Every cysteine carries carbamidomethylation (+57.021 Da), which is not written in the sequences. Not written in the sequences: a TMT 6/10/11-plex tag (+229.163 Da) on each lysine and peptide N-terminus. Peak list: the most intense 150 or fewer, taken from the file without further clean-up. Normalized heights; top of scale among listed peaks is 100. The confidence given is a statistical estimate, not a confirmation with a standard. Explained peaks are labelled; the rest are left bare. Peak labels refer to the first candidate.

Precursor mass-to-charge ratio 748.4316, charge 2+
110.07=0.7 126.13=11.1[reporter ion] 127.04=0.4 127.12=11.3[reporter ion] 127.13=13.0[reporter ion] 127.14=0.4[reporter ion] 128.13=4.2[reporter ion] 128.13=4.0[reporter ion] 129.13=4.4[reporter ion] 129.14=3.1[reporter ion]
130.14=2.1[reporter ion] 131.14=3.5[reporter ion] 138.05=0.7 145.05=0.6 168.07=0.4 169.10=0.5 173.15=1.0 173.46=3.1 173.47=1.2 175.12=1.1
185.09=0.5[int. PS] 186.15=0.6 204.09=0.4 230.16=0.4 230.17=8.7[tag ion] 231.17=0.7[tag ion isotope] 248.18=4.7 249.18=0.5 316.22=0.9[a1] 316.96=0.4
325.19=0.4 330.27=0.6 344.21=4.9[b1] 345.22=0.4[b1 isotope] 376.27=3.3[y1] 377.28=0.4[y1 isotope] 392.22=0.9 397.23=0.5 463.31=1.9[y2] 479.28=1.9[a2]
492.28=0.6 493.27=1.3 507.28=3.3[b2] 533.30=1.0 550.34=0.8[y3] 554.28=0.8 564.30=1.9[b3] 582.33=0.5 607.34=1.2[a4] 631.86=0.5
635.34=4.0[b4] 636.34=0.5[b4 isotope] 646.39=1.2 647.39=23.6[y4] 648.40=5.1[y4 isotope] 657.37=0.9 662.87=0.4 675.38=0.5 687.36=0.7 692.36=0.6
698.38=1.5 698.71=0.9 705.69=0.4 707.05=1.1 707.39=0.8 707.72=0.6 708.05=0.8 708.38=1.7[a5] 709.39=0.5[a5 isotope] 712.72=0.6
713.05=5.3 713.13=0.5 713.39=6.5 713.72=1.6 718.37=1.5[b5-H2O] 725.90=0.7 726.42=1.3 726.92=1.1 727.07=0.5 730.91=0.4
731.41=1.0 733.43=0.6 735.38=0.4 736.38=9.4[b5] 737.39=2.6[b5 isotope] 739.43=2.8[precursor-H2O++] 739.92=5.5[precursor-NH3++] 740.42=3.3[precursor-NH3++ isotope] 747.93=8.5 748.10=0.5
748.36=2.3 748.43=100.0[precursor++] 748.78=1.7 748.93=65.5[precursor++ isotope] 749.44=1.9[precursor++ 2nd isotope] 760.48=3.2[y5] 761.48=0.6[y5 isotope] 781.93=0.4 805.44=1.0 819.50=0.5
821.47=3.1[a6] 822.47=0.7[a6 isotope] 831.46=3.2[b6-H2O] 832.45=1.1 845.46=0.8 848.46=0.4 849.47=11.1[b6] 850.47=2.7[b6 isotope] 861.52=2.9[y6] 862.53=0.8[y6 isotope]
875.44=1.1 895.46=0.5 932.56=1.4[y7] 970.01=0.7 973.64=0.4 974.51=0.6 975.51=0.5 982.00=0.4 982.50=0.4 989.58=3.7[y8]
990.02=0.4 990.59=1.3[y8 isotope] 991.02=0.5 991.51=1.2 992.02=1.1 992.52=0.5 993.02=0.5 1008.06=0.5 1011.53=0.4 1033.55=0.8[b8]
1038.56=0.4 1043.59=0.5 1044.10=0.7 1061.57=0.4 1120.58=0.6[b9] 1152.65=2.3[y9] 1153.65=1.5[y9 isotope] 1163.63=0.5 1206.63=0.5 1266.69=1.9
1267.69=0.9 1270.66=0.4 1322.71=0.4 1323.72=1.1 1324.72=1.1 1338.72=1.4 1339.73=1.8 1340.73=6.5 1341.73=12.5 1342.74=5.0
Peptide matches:
#1 NYGATIPSSK: 99%
Calculated monoisotopic mass: 1494.8448 Da
Precursor error: +2.6 ppm
Protein match: Peptidase A1 domain-containing protein (CTHT_0050260, G0SBH2)
Position in protein: 443-452
Protein's organism: Chaetomium thermophilum
Measured neutral mass: 1494.849 Da

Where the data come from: This sample is of Thermochaetoides thermophila origin. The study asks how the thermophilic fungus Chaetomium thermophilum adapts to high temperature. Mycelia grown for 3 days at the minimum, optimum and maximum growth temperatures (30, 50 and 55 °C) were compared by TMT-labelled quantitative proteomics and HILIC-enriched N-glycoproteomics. Digest: trypsin. Acquired on Q Exactive Plus with HCD.